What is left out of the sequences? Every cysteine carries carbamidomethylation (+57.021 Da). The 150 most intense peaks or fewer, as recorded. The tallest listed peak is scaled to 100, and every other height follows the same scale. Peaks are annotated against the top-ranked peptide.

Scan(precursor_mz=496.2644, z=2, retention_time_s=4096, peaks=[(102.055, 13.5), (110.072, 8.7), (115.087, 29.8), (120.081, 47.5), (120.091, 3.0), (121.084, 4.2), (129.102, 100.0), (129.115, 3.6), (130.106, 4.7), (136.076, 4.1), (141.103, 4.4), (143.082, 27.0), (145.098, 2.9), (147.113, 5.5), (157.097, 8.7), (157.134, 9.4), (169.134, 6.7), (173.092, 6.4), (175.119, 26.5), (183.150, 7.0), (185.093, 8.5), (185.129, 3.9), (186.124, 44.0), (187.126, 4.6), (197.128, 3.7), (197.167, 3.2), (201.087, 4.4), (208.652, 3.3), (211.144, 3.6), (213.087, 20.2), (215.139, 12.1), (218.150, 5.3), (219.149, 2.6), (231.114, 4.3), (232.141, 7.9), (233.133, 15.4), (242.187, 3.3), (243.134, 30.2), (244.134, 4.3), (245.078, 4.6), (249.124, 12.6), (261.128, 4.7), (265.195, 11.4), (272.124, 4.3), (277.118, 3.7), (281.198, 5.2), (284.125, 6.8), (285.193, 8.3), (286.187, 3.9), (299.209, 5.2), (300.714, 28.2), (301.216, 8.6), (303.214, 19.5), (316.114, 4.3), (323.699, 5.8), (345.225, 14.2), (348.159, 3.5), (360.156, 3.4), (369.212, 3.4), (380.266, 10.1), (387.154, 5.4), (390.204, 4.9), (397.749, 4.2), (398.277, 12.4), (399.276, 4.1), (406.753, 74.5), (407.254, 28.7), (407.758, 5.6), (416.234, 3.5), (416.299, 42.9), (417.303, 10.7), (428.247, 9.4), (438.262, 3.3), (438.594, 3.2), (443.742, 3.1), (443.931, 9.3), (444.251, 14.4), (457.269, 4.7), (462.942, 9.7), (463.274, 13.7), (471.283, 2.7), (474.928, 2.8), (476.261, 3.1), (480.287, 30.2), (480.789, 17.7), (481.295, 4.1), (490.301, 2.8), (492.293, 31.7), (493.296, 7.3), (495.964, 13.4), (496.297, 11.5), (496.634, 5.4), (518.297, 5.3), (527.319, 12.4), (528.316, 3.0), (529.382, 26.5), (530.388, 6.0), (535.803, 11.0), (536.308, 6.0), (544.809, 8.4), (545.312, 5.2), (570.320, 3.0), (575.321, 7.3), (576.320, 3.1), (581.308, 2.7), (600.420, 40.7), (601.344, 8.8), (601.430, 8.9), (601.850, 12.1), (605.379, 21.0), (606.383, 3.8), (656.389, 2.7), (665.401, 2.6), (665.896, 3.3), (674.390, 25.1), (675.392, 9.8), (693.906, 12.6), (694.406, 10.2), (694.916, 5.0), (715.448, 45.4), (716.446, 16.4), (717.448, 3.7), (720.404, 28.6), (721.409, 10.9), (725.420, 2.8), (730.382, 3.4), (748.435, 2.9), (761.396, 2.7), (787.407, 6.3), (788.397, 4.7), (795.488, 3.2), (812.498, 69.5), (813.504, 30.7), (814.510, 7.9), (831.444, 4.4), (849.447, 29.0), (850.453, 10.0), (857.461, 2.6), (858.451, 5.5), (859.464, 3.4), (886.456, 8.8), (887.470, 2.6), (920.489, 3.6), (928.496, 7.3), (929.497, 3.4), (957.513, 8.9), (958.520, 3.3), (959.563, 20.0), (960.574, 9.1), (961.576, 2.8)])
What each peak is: imm. F 120.08 | y4 492.29 | a2 115.09 | y7 849.45 | y6 720.40 | b2 143.08 | y1 175.12 | y5 605.38 | y3 345.23 | imm. E 102.06 | y6 iso1 721.41 | y7 iso1 850.45 | y2 232.14 | y4 iso1 493.30 | b4 387.15 | y7-H2O 831.44 | b3 272.12 | int. AED 316.11 | imm. F iso1 121.08 | y5 iso1 606.38 | imm. R 129.12 | y8 920.49
Suggested sequence: AAEDLFIGR
Match confidence: 0.50
Close rivals: AAEDLFLGR (0.50)
Mass alone cannot separate the I and L versions.
Measured neutral mass: 990.514 Da
Apparently also in the isolation window: VGKLEFPDALLKR, charge 3, m/z 495.96; its peaks: b2 157.10 | b3 285.19 | y2 303.21 | b4 398.28 | y3 416.30 | b5 527.32 | y4 529.38 | y5 600.42 | b6 674.39 | y6 715.45 | y7 812.50 | y8 959.56

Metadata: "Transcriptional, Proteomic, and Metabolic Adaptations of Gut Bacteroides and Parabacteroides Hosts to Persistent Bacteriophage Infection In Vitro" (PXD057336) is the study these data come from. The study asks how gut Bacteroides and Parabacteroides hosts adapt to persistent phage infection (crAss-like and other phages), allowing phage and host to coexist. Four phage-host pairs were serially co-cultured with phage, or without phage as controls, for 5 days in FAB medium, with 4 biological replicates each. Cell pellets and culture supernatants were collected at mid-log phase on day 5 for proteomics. Protease: trypsin. The peptide ions were fragmented by HCD; the mass spectrometer was Orbitrap Exploris 480.